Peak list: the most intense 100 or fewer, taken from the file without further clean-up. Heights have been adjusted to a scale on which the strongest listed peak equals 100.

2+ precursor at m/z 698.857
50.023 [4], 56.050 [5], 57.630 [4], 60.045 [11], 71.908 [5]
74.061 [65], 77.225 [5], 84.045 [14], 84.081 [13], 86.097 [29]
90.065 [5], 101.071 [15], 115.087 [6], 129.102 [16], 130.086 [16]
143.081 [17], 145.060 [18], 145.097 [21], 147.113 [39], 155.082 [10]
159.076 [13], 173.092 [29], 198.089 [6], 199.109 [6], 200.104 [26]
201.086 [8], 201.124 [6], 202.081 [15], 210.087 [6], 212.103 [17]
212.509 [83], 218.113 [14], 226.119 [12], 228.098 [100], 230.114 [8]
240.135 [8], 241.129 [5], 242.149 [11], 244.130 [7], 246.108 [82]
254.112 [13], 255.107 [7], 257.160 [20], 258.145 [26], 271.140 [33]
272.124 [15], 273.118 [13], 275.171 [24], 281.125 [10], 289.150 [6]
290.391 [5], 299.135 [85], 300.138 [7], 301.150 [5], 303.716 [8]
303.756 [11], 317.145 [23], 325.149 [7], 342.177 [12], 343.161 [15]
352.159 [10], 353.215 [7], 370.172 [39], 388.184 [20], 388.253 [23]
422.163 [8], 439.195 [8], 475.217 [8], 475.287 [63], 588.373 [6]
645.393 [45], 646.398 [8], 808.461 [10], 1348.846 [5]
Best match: SGTAASNYGLSLQK (99%)
Modifications: none
Share of listed intensity explained: 76%
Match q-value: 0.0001
Source protein: Glutamine-binding protein/glutamine transport system permease (glnPH2, A0A3F3H406)
Location: 144-157
Precursor neutral mass: 1395.699 Da
Annotated peaks: 60.045 -> a1+; 74.061 -> immonium T; 84.045 -> immonium Q-NH3; 84.081 -> immonium K-NH3; 86.097 -> immonium L/I; 101.071 -> immonium Q; 115.087 -> int(AA-CO); 129.102 -> y1-H2O+; 130.086 -> y1-NH3+; 143.081 -> int(AA); 145.060 -> b2+; 145.097 -> int(TA-CO); 147.113 -> y1+; 155.082 -> int(TA-H2O); 159.076 -> int(GT); 173.092 -> int(TA); 201.124 -> int(LS); 202.081 -> int(SN); 212.103 -> int(GTA-H2O); 218.113 -> a3+; 226.119 -> int(TAA-H2O); 228.098 -> b3-H2O+; 230.114 -> int(GTA); 242.149 -> int(LQ); 244.130 -> int(TAA); 246.108 -> b3+; 255.107 -> int(ASN-H2O); 257.160 -> y2-H2O+; 258.145 -> y2-NH3+; 273.118 -> int(ASN); 275.171 -> y2+; 289.150 -> a4+; 299.135 -> b4-H2O+; 300.138 -> b4-H2O+ M+1; 301.150 -> int(GTAA); 317.145 -> b4+; 370.172 -> b5-H2O+; 388.184 -> b5+; 388.253 -> y3+; 422.163 -> int(SNYG); 475.217 -> b6+; 475.287 -> y4+; 588.373 -> y5+; 645.393 -> y6+; 646.398 -> y6+ M+1; 808.461 -> y7+

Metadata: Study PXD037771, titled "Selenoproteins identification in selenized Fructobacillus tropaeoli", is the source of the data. organism=Fructobacillus tropaeoli. The sample: strain: CRL 2034; material: cell-free extract; medium: MRSf; time: 24 h growth; extract: size-exclusion chromatography selenium peak fraction, trypsin digest. Cleavage enzyme: trypsin. Tandem mass spectra were obtained on Q Exactive HF by means of HCD fragmentation.